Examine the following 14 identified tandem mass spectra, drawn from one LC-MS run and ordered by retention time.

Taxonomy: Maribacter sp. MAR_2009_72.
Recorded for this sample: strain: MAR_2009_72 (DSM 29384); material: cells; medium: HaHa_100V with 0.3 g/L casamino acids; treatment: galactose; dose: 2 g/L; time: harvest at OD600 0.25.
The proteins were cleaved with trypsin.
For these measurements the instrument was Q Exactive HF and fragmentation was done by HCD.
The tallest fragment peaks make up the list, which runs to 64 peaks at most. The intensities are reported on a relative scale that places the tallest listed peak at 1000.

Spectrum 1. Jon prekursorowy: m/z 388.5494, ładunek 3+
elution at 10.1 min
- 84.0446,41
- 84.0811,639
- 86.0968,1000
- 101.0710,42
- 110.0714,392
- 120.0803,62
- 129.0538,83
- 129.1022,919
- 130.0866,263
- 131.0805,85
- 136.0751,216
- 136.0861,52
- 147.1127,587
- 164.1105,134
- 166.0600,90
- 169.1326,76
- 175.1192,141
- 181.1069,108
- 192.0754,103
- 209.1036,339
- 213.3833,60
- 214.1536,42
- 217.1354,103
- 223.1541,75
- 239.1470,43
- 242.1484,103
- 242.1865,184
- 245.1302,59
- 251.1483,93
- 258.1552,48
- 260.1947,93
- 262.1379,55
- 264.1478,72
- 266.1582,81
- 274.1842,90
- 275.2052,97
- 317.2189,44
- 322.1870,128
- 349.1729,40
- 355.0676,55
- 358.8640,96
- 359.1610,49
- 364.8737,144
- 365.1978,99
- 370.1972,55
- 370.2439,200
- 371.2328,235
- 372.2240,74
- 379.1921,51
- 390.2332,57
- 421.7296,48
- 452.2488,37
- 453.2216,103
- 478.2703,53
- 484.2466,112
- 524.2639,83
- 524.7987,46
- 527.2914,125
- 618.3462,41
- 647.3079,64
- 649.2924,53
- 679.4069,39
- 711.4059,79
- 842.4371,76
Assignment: AHIMAIHKDK [99%]
Molecular formula: C51H86N16O13S
Calculated mass: 1162.6281 Da
Mass error: -1.5 ppm
Bond coverage: 8 of 9
Neutral mass: 1162.626 Da
Peak annotations: 84.08 (imm(K-NH3)) | 86.10 (imm(L/I)) | 110.07 (imm(H)) | 129.10 (y1-H2O) | 130.09 (y1-NH3) | 147.11 (y1) | 181.11 (a2) | 209.10 (b2) | 262.14 (y2) | 264.15 (y4²⁺) | 322.19 (b3) | 372.22 (y3-H2O) | 390.23 (y3) | 421.73 (y7²⁺) | 453.22 (b4) | 478.27 (y8²⁺) | 524.26 (b5) | 527.29 (y4) | 711.41 (y6)

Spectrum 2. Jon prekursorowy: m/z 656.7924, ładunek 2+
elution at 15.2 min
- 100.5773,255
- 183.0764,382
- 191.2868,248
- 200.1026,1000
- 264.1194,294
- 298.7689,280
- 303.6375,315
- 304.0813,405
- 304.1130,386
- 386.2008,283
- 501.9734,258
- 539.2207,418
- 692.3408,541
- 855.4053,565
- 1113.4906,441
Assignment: AQEEYAAM(ox)QQK [90%]
Molecular formula: C54H85N15O21S
Calculated mass: 1311.5765 Da
Mass error: -4.8 ppm
Bond coverage: 3 of 10
Neutral mass: 1311.570 Da
Peak annotations: 183.08 (b2-NH3) | 200.10 (b2) | 386.20 (y3-NH3) | 692.34 (y6) | 855.41 (y7) | 1113.49 (y9)

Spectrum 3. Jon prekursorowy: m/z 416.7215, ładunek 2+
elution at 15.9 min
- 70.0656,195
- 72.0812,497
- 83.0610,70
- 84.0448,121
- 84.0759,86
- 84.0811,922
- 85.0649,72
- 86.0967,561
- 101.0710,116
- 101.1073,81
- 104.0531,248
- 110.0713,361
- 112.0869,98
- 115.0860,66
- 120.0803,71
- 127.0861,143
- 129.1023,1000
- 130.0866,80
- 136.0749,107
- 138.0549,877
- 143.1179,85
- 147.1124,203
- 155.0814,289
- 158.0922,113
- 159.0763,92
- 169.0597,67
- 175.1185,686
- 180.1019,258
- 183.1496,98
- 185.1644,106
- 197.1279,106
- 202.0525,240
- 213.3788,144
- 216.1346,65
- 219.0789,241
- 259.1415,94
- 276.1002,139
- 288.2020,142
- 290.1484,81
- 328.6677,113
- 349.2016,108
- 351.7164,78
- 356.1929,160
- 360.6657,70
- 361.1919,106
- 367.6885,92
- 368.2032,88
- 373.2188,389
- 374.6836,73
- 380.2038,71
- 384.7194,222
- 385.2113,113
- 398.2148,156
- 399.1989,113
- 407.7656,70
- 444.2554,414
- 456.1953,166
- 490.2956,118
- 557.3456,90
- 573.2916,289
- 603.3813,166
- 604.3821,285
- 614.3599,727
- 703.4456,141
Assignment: AM(ox)GLAPTR [99%]
Molecular formula: C34H61N11O11S
Calculated mass: 831.4273 Da
Mass error: +1.4 ppm
Bond coverage: 5 of 7
Neutral mass: 831.428 Da
Peak annotations: 70.07 (imm(P)) | 86.10 (imm(L/I)) | 104.05 (imm(M)) | 112.09 (imm(R-NH3)) | 155.08 (b2-CH4SO) | 158.09 (y1-NH3) | 175.12 (y1) | 219.08 (b2) | 259.14 (y2-NH3) | 276.10 (b3) | 356.19 (y3-NH3) | 373.22 (y3) | 384.72 (parent-CH4SO²⁺) | 444.26 (y4) | 614.36 (y6)

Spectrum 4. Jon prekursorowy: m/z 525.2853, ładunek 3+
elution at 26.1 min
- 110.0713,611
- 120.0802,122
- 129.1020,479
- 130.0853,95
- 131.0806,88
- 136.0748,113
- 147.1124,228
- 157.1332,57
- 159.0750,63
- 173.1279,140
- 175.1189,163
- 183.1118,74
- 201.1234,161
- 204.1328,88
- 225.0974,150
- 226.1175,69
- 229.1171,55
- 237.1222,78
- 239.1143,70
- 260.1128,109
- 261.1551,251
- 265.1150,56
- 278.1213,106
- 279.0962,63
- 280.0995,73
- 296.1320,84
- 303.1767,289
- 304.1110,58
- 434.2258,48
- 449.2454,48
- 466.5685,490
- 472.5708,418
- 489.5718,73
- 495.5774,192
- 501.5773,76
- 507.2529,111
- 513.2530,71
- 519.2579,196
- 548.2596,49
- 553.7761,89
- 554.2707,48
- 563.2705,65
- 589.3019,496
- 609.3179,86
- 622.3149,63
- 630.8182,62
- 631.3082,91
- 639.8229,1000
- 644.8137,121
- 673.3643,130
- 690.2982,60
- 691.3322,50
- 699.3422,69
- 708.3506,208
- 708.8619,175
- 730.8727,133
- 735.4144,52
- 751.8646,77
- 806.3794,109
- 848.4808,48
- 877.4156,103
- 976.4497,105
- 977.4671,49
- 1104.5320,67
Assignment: LDKLNLADKEGTEK [90%]
Molecular formula: C67H116N18O25
Calculated mass: 1572.8359 Da
Mass error: -1.2 ppm
Bond coverage: 9 of 13
Neutral mass: 1572.834 Da
Peak annotations: 129.10 (y1-H2O) | 130.09 (y1-NH3) | 147.11 (y1) | 201.12 (a2) | 229.12 (b2) | 434.23 (y4) | 449.25 (y12³⁺) | 563.27 (y5) | 609.32 (y11²⁺) | 673.36 (y12²⁺) | 730.87 (y13²⁺) | 806.38 (y7) | 877.42 (y8) | 1104.53 (y10)

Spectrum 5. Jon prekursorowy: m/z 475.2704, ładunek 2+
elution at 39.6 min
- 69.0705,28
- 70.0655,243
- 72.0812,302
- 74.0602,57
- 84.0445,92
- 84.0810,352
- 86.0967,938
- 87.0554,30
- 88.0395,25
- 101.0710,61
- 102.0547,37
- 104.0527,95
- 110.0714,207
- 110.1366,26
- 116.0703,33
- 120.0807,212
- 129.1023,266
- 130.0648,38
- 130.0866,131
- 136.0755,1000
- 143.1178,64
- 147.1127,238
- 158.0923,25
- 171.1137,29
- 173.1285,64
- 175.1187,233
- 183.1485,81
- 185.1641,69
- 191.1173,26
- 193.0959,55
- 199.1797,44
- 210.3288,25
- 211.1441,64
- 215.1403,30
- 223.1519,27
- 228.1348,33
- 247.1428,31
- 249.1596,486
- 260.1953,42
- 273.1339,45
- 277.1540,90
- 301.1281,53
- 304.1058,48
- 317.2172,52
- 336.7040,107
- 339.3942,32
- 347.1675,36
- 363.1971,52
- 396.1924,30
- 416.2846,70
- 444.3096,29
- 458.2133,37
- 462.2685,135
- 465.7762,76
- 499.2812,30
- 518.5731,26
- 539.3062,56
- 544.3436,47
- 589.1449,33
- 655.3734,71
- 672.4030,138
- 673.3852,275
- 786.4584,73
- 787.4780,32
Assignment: YLEQVGLK [99%]
Molecular formula: C44H72N10O13
Calculated mass: 948.5280 Da
Mass error: -1.9 ppm
Bond coverage: 6 of 7
Neutral mass: 948.526 Da
Peak annotations: 72.08 (imm(V)) | 84.04 (imm(E-H2O)) | 84.08 (imm(K-NH3)) | 86.10 (imm(L/I)) | 101.07 (imm(Q)) | 102.05 (imm(E)) | 129.10 (y1-H2O) | 130.09 (y1-NH3) | 136.08 (imm(Y)) | 143.12 (internal-GL-CO) | 147.11 (y1) | 171.11 (internal-GL) | 228.13 (internal-QV) | 249.16 (a2) | 260.20 (y2) | 277.15 (b2) | 317.22 (y3) | 416.28 (y4) | 544.34 (y5) | 655.37 (y6-H2O) | 673.39 (y6)

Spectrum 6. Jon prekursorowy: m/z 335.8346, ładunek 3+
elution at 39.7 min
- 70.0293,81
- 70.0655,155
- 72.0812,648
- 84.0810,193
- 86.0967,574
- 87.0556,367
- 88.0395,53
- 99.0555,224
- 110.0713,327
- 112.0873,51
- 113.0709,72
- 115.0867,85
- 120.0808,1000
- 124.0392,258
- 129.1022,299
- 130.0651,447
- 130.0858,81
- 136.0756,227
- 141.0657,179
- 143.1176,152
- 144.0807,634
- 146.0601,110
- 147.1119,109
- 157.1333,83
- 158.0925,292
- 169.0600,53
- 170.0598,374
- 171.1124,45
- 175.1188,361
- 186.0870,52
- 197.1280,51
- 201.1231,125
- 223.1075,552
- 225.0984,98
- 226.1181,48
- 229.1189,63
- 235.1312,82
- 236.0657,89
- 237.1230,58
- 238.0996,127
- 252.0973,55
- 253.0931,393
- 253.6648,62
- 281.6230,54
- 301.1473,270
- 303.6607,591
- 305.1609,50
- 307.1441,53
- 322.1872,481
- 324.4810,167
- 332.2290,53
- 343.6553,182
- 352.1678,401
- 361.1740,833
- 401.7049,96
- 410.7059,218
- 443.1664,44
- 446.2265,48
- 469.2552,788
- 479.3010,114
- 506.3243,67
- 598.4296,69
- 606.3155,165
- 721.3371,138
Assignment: NAVDHFFR [99%]
Molecular formula: C46H64N14O12
Calculated mass: 1004.4828 Da
Mass error: -0.8 ppm
Bond coverage: 7 of 7
Neutral mass: 1004.482 Da
Peak annotations: 72.08 (imm(V)) | 87.06 (a1) | 88.04 (imm(D)) | 110.07 (imm(H)) | 112.09 (imm(R-NH3)) | 120.08 (imm(F)) | 143.12 (internal-AV-CO) | 158.09 (a2) | 169.06 (b2-NH3) | 171.11 (internal-AV) | 175.12 (y1) | 186.09 (b2) | 225.10 (internal-DH-CO) | 235.13 (y3²⁺) | 253.09 (internal-DH) | 303.66 (y4²⁺) | 305.16 (y2-NH3) | 322.19 (y2) | 352.17 (y5-H2O²⁺) | 361.17 (y5²⁺) | 401.70 (y6-H2O²⁺) | 410.71 (y6²⁺) | 446.23 (y7²⁺) | 469.26 (y3) | 606.32 (y4) | 721.34 (y5)

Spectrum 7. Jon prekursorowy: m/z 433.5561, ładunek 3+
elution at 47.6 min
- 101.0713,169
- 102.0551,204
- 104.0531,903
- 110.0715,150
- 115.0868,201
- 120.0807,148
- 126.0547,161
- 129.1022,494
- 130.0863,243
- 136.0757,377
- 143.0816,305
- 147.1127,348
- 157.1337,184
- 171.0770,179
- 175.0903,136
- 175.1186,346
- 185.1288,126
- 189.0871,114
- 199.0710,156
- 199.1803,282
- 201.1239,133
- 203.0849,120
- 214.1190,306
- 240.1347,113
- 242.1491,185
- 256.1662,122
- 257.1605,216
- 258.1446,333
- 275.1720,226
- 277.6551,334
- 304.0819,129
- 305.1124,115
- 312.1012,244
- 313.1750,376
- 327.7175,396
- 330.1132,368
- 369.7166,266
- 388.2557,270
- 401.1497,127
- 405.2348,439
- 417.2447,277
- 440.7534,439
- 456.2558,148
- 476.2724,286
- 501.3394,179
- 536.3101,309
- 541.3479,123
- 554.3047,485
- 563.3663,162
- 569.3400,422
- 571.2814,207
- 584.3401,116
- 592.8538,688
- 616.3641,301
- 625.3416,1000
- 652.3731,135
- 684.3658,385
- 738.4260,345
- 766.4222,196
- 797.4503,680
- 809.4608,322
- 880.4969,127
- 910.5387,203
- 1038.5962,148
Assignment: ESMAAAIAHLER [99%]
Molecular formula: C54H91N17O18S
Calculated mass: 1297.6449 Da
Mass error: +1.2 ppm
Bond coverage: 8 of 11
Neutral mass: 1297.646 Da
Peak annotations: 102.06 (a1) | 104.05 (imm(M)) | 110.07 (imm(H)) | 175.12 (y1) | 189.09 (a2) | 199.07 (b2-H2O) | 214.12 (internal-AAA) | 256.17 (internal-AAI) | 277.66 (y4²⁺) | 313.18 (y5²⁺) | 330.11 (b3-H2O) | 369.72 (y6²⁺) | 401.15 (b4-H2O) | 405.23 (y7²⁺) | 417.24 (y3) | 440.75 (y8²⁺) | 476.27 (y9²⁺) | 554.30 (y4) | 625.34 (y5) | 738.43 (y6) | 809.46 (y7) | 880.50 (y8)
Probable co-eluting peptide: IIREGLDLLQK (3+), giving 147.11 (y1) | 275.17 (y2) | 388.26 (y3) | 501.34 (y4) | 569.34 (b5) | 616.36 (y5) | 797.45 (b7) | 910.54 (b8)

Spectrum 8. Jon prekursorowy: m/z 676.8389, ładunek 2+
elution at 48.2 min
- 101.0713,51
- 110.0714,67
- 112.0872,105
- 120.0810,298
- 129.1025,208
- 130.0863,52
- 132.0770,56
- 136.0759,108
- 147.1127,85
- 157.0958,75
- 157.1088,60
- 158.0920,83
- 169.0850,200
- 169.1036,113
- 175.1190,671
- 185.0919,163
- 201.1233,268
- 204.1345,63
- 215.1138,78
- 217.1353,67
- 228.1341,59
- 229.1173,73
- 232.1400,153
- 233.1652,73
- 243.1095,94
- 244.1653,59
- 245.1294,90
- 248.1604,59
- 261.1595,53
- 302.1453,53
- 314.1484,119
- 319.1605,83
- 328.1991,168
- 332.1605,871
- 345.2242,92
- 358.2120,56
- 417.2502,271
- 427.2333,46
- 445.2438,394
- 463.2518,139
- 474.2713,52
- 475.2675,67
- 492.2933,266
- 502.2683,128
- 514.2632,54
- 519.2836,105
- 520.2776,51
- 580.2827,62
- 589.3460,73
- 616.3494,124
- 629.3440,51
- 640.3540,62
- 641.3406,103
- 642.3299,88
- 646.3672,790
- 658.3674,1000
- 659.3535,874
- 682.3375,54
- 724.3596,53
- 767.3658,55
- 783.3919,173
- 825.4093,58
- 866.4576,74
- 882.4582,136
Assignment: DINQVTYSIDGK [90%]
Molecular formula: C58H93N15O22
Calculated mass: 1351.6620 Da
Mass error: +1.0 ppm
Bond coverage: 8 of 11
Neutral mass: 1351.663 Da
Peak annotations: 101.07 (imm(Q)) | 129.10 (y1-H2O) | 130.09 (y1-NH3) | 136.08 (imm(Y)) | 147.11 (y1) | 201.12 (a2) | 204.13 (y2) | 229.12 (b2) | 319.16 (y3) | 519.28 (y5) | 682.34 (y6) | 783.39 (y7) | 882.46 (y8)

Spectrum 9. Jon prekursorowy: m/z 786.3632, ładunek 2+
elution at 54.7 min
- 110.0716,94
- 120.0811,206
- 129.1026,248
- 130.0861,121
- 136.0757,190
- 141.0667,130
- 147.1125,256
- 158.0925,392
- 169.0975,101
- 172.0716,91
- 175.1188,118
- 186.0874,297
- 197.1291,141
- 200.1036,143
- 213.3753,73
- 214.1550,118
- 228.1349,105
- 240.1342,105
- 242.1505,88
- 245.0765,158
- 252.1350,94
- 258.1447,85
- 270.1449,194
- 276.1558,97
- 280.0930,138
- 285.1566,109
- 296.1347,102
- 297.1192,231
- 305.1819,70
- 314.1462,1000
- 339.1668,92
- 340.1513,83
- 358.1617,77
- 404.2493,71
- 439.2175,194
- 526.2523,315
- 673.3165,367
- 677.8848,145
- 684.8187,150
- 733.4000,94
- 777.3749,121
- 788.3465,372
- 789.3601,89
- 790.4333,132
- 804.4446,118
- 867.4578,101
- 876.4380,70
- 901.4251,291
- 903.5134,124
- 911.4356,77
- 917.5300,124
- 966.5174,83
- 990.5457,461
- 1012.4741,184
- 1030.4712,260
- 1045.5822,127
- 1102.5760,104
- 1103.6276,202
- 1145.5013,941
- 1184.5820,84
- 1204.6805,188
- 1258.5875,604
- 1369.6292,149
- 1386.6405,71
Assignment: NAQIDELDFSYEK [99%]
Molecular formula: C69H102N16O26
Calculated mass: 1570.7151 Da
Mass error: -2.1 ppm
Bond coverage: 11 of 12
Neutral mass: 1570.712 Da
Peak annotations: 120.08 (imm(F)) | 129.10 (y1-H2O) | 130.09 (y1-NH3) | 136.08 (imm(Y)) | 147.11 (y1) | 158.09 (a2) | 186.09 (b2) | 200.10 (internal-AQ) | 214.16 (internal-QI-CO) | 242.15 (internal-QI) | 245.08 (internal-DE) | 258.14 (y2-H2O) | 276.16 (y2) | 296.13 (b3-H2O) | 297.12 (b3-NH3) | 314.15 (b3) | 340.15 (internal-IDE-H2O) | 358.16 (internal-IDE) | 439.22 (y3) | 526.25 (y4) | 673.32 (y5) | 684.82 (y11-H2O²⁺) | 788.35 (y6) | 901.43 (y7) | 1012.47 (y8-H2O) | 1030.47 (y8) | 1145.50 (y9) | 1258.59 (y10) | 1369.63 (y11-NH3) | 1386.64 (y11)

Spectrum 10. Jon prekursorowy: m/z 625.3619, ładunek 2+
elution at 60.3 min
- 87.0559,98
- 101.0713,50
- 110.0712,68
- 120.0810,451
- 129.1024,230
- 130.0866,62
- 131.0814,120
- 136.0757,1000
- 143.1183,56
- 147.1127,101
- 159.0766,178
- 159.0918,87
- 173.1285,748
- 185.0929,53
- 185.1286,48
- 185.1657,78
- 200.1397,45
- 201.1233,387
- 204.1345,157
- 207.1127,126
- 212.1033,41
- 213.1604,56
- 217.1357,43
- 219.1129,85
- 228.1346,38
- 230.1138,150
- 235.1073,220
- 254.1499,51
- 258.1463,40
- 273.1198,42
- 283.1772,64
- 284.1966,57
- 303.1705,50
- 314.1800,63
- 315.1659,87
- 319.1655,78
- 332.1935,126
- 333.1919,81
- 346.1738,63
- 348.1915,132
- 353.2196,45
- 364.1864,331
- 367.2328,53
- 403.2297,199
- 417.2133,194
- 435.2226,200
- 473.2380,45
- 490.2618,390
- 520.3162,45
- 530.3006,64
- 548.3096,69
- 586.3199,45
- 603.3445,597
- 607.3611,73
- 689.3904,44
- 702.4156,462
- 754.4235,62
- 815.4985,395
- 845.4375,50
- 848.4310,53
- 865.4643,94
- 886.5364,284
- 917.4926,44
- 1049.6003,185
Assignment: SLYALVLSAQGK [99%]
Molecular formula: C57H96N14O17
Calculated mass: 1248.7078 Da
Mass error: +1.2 ppm
Bond coverage: 10 of 11
Neutral mass: 1248.709 Da
Peak annotations: 101.07 (imm(Q)) | 129.10 (y1-H2O) | 130.09 (y1-NH3) | 131.08 (internal-SA-CO) | 136.08 (imm(Y)) | 147.11 (y1) | 159.08 (internal-SA) | 173.13 (a2) | 185.13 (internal-AL) | 185.17 (internal-LV-CO) | 201.12 (b2) | 204.13 (y2) | 207.11 (internal-YA-CO) | 213.16 (internal-LV) | 235.11 (internal-YA) | 284.20 (internal-ALV) | 314.18 (y3-H2O) | 315.17 (y3-NH3) | 332.19 (y3) | 346.17 (b3-H2O) | 348.19 (internal-LYA) | 364.19 (b3) | 403.23 (y4) | 417.21 (b4-H2O) | 435.22 (b4) | 473.24 (y5-NH3) | 490.26 (y5) | 520.32 (a5) | 530.30 (b5-H2O) | 548.31 (b5) | 586.32 (y6-NH3) | 603.34 (y6) | 702.42 (y7) | 815.50 (y8) | 886.54 (y9) | 1049.60 (y10)

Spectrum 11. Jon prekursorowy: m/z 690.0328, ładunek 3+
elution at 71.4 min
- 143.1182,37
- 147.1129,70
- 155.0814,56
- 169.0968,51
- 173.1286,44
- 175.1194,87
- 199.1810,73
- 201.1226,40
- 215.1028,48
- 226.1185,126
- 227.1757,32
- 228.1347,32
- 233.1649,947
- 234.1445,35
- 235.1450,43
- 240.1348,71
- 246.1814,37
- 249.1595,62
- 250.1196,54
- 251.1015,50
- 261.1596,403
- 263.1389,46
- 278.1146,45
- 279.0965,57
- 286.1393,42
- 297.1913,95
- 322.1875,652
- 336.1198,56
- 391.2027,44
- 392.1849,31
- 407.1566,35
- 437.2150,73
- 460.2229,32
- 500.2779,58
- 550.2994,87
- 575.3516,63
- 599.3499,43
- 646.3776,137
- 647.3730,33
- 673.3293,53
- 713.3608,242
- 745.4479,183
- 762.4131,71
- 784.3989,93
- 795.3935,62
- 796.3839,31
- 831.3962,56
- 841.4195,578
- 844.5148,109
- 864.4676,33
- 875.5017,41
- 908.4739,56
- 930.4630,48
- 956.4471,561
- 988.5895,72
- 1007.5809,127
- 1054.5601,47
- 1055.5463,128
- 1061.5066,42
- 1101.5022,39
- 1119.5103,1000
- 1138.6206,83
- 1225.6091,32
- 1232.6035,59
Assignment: EKPAYQNVMYVVASEIVK [90%]
Molecular formula: C94H150N22O28S
Calculated mass: 2067.0711 Da
Mass error: +2.7 ppm
Bond coverage: 8 of 17
Neutral mass: 2067.077 Da
Peak annotations: 147.11 (y1) | 169.10 (b3-H2O²⁺) | 240.13 (b2-H2O) | 246.18 (y2) | 646.38 (y6) | 745.45 (y7) | 831.40 (b7) | 844.51 (y8) | 930.46 (b8) | 1007.58 (y9) | 1061.51 (b9) | 1138.62 (y10)
Probable co-eluting peptide: FLYDGAYLDFR (2+), giving 175.12 (y1) | 261.16 (b2) | 322.19 (y2) | 437.22 (y3) | 550.30 (y4) | 713.36 (y5) | 784.40 (y6) | 841.42 (y7) | 956.45 (y8) | 1119.51 (y9) | 1232.60 (y10)

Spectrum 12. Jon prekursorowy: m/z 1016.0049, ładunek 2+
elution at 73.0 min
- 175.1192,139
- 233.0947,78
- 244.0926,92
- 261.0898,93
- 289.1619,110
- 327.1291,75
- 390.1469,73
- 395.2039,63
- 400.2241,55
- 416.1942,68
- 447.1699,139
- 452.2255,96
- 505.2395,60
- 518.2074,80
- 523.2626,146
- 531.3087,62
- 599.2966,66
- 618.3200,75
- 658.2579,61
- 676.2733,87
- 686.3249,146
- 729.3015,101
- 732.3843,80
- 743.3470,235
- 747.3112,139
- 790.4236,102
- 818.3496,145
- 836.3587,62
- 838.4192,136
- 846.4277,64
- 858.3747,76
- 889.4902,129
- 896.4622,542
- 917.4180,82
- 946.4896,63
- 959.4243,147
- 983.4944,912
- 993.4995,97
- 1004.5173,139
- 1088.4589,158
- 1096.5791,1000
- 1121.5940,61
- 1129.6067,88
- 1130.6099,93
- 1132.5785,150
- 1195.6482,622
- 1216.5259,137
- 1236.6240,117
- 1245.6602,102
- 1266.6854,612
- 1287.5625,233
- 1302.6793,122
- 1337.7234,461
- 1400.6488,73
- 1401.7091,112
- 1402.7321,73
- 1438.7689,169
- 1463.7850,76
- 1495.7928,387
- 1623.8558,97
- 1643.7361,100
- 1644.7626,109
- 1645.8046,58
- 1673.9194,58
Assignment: EMFGAGTAAVISPISGFGYR [99%]
Molecular formula: C92H139N23O27S
Calculated mass: 2029.9931 Da
Mass error: +1.0 ppm
Bond coverage: 14 of 19
Neutral mass: 2029.995 Da
Peak annotations: 175.12 (y1) | 233.09 (a2) | 261.09 (b2) | 390.15 (b3-H2O) | 395.20 (y3) | 447.17 (b4-H2O) | 518.21 (b5-H2O) | 599.30 (y5) | 676.27 (b7-H2O) | 686.32 (y6) | 747.31 (b8-H2O) | 818.35 (b9-H2O) | 836.36 (b9) | 896.46 (y8) | 917.42 (b10-H2O) | 983.49 (y9) | 1096.58 (y10) | 1195.65 (y11) | 1266.69 (y12) | 1337.72 (y13) | 1438.77 (y14) | 1495.79 (y15) | 1623.86 (y17)
Probable co-eluting peptide: RNFLSTAVDQLGVGGEIAQETDGYAYNR (3+), giving 289.16 (y2) | 452.23 (y3) | 523.26 (y4) | 743.35 (y6) | 790.42 (b7) | 858.37 (y7) | 889.49 (b8) | 959.42 (y8) | 1004.52 (b9) | 1088.46 (y9) | 1132.58 (b10) | 1216.53 (y10) | 1245.66 (b11) | 1287.56 (y11) | 1302.68 (b12) | 1400.65 (y12) | 1643.74 (y15)

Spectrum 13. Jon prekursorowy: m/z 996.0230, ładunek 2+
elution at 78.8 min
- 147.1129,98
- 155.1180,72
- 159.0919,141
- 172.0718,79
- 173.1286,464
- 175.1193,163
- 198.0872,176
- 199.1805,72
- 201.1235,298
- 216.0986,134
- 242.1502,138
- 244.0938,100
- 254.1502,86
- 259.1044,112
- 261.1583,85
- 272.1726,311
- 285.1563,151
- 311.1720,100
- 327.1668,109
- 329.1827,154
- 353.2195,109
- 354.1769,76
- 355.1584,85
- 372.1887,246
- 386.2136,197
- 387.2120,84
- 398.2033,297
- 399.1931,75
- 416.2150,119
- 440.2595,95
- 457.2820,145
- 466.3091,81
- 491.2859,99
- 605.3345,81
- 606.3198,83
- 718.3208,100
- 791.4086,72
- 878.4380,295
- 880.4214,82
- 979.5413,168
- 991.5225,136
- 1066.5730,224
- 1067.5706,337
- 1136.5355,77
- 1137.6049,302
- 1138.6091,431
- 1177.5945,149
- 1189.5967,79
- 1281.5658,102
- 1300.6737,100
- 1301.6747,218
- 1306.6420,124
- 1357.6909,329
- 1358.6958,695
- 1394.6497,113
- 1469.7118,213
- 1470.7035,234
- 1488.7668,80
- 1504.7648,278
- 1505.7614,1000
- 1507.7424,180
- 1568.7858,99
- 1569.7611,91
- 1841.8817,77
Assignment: ALSVLLIDDSDVDNFINK [90%]
Molecular formula: C88H143N21O31
Calculated mass: 1990.0259 Da
Mass error: +2.8 ppm
Bond coverage: 6 of 17
Neutral mass: 1990.031 Da
Peak annotations: 147.11 (y1) | 254.15 (b3-H2O) | 261.16 (y2) | 353.22 (b4-H2O) | 466.31 (b5-H2O) | 1281.57 (y11) | 1394.65 (y12) | 1470.70 (b14) | 1507.74 (y13)

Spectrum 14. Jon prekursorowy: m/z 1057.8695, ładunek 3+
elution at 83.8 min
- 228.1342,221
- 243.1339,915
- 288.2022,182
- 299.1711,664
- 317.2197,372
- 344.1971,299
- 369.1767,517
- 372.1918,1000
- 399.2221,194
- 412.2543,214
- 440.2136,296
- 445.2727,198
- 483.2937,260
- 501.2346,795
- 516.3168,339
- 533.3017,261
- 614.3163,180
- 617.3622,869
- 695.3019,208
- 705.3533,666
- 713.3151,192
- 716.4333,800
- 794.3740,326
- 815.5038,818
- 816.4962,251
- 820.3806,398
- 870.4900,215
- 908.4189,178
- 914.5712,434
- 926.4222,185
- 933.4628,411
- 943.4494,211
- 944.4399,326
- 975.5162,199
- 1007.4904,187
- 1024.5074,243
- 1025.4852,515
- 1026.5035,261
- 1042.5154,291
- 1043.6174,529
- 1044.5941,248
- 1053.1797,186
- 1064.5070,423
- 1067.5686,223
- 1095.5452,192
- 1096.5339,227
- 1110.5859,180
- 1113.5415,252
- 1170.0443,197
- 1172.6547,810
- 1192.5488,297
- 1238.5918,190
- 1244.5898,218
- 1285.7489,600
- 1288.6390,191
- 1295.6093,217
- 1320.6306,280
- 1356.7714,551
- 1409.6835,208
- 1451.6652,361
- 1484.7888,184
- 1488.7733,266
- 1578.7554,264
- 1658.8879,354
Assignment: QTVGAGDTVNVAMQEDAQALEEVVVTAQGIK [99%]
Molecular formula: C133H223N37O50S
Calculated mass: 3170.5765 Da
Mass error: +3.2 ppm
Bond coverage: 15 of 30
Neutral mass: 3170.587 Da
Peak annotations: 228.13 (internal-VGA) | 243.13 (internal-LE) | 299.17 (internal-QGI) | 317.22 (y3) | 369.18 (b4-NH3) | 440.21 (b5-NH3) | 445.27 (y4) | 516.32 (y5) | 617.36 (y6) | 713.32 (b8-NH3) | 716.43 (y7) | 815.50 (y8) | 914.57 (y9) | 926.42 (b10-NH3) | 943.45 (b10) | 1024.51 (b11-H2O) | 1025.49 (b11-NH3) | 1042.52 (b11) | 1043.62 (y10) | 1095.55 (b12-H2O) | 1096.53 (b12-NH3) | 1113.54 (b12) | 1172.65 (y11) | 1244.59 (b13) | 1285.75 (y12) | 1356.77 (y13)